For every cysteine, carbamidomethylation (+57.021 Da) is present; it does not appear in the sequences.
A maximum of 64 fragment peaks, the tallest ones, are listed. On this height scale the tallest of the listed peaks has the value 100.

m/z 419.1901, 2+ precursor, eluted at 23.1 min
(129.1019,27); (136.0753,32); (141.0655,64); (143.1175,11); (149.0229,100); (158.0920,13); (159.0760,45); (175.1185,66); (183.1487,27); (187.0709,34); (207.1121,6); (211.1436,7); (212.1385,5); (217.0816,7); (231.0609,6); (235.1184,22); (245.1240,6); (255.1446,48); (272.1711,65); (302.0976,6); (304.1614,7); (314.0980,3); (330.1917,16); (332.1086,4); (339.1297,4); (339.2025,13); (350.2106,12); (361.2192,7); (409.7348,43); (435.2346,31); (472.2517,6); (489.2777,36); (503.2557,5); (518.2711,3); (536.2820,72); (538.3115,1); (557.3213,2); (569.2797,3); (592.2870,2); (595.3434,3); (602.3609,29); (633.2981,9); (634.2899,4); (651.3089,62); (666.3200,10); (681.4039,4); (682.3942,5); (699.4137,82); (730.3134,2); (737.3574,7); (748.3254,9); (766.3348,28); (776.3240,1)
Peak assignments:
136.0753 → immonium Y
158.0920 → y1-NH3+
159.0760 → a2+
175.1185 → y1+
187.0709 → b2+
217.0816 → int DT
231.0609 → int DD
255.1446 → y2-NH3+
272.1711 → y2+
302.0976 → b3+
314.0980 → int DDT-H2O
332.1086 → int DDT
435.2346 → y3+
518.2711 → y4-H2O+
536.2820 → y4+
633.2981 → y5-H2O+
651.3089 → y5+
748.3254 → y6-H2O+
766.3348 → y6+
Candidates, best first:
* ADDTYPR [99%]
Modifications: none
Formula: C35H52N10O14
Monoisotopic mass: 836.3664 Da
Precursor error: -1.0 ppm
Share of listed intensity explained: 48%
Order taken from the database: none

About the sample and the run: Species in the dataset: Homo sapiens and Mus musculus. The protease here was trypsin. Instrument | Orbitrap Exploris 480.